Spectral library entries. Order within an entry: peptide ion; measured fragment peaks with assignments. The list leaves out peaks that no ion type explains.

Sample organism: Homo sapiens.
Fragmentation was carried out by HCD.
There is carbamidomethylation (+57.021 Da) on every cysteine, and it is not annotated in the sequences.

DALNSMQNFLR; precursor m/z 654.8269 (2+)
120.08	6	imm(F)
157.13	3	int. AL-CO
159.08	33	a2
174.09	1	int. NS-CO
175.12	24	y1
185.13	1	int. AL
187.07	54	b2
200.14	4	int. LN-CO
202.08	8	int. NS
228.14	15	int. LN
260.11	3	int. MQ
271.18	1	y2-NH3
272.16	7	a3
282.15	4	b3-H2O
288.20	13	y2
297.16	3	int. LNS-H2O
300.16	21	b3
315.17	4	int. LNS
333.12	3	int. NSM
390.18	1	int. QNF
397.18	1	b4-NH3
414.20	5	b4
435.27	11	y3
439.23	1	y7-H2O++
483.22	3	b5-H2O
496.25	3	y8-H2O++
501.23	7	b5
549.32	28	y4
552.78	4	y9-H2O++
553.28	9	y9-NH3++
645.82	1	p-H2O++
660.35	10	y5-NH3
677.38	48	y5
791.40	3	y6-NH3
808.42	43	y6
895.45	76	y7
991.47	6	y8-H2O
992.47	30	y8-NH3
1009.49	100	y8
1105.56	8	y9-NH3
1122.58	11	y9
Probability correct: 0.99

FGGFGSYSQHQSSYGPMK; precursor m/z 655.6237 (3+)
101.07	6	imm(Q)
104.05	3	imm(M)
110.07	13	imm(H)
120.08	100	imm(F)
127.09	3	int. GP-CO
129.10	13	y1-H2O
130.09	5	y1-NH3
136.08	22	imm(Y)
147.11	10	y1
155.08	4	int. GP
177.10	17	a2
205.10	20	b2
208.11	3	y4-NH3++
223.11	8	int. SY-CO
251.10	3	int. SY
262.12	18	b3
375.21	5	y3
432.23	6	y4
517.74	2	y9++
595.29	4	y5
625.28	4	y11++
682.32	3	y6
706.81	5	y12++
750.33	5	y13++
769.35	8	y7
769.84	3	y14-H2O++
778.84	17	y14++
852.37	4	y15++
880.39	2	y8-NH3
880.89	8	y16++
897.41	5	y8
900.88	3	b17-H2O++
909.39	13	y17++
1034.47	9	y9
1249.55	4	y11
Probability correct: 0.99

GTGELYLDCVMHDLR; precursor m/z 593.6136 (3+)
131.08	22	a2
133.04	4	imm(C(cam))
136.08	76	imm(Y)
141.07	26	b2-H2O
159.08	32	b2
175.12	23	y1
187.07	33	int. GE
198.09	23	b3-H2O
215.14	64	int. EL-CO
243.13	16	int. EL
249.16	48	int. LY-CO
276.06	5	int. DC
277.15	16	int. LY
288.12	4	int. TGE
288.20	100	y2
300.16	27	int. GEL
327.13	8	b4-H2O
345.14	6	b4
384.13	6	int. MHD
389.15	5	int. LDC
403.23	8	y3
440.21	5	b5-H2O
465.72	19	y7++
523.23	30	y8++
540.29	35	y4
579.77	21	y9++
652.79	5	y10-NH3++
661.30	50	y10++
671.33	41	y5
717.85	21	y11++
770.40	20	y6
810.88	14	y13++
930.42	31	y7
1045.46	68	y8
1158.54	30	y9
1321.61	7	y10
Probability correct: 0.99